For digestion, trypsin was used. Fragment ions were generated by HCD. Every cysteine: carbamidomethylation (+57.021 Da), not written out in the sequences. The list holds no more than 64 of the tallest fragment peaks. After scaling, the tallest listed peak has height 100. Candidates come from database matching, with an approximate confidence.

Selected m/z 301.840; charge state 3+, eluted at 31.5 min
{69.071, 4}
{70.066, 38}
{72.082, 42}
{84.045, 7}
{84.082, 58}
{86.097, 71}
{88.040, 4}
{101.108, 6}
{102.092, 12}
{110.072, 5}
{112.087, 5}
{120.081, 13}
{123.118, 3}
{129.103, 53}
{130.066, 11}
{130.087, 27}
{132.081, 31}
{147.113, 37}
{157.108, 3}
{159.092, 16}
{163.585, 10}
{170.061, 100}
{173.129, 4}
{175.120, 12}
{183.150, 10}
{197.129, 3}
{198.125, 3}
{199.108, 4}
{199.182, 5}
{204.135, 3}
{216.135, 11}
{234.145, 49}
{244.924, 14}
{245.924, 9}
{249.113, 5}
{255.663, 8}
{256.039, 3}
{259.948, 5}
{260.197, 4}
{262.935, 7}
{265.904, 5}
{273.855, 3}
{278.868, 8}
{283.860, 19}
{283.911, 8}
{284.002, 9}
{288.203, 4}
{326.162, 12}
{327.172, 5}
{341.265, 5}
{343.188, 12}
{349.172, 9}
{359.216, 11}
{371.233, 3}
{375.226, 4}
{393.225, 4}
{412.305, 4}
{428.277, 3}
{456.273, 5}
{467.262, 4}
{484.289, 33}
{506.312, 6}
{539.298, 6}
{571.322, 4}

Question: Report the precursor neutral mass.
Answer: Result 902.498 Da; calc: (m/z − 1.00728) × 3.

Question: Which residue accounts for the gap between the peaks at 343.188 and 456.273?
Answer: It works out to 113.085, which fits leucine or isoleucine (L/I) (residue mass 113.084).

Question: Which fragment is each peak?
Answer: 147.113 = y1 +K | 234.145 = y2 +S | 349.172 = y3 +D | 359.216 = y6^2 +RLV | 343.188 = b2 +WR | 456.273 = b3 +L | 129.103 = y1-H2O | 130.087 = y1-NH3 | 216.135 = y2-H2O | 326.162 = b2-NH3 | 163.585 = b2-NH3^2 | 327.172 = b5-NH3^2 | 428.277 = a3 | 484.289 = RLVD internal | 72.082 = immonium V | 84.082 = immonium K-NH3 | 86.097 = immonium L/I | 88.040 = immonium D | 101.108 = immonium K | 112.087 = immonium R-NH3 | 159.092 = immonium W

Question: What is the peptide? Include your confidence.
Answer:
1. WRLVDSK (99%)

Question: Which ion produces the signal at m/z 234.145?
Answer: The ion y2 gives the peak at m/z 234.145; it corresponds to the last 2 residues (SK), charge 1+.

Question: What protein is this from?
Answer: Fatty acid-binding protein 5 (FABP5, Q01469), residues 11 to 17.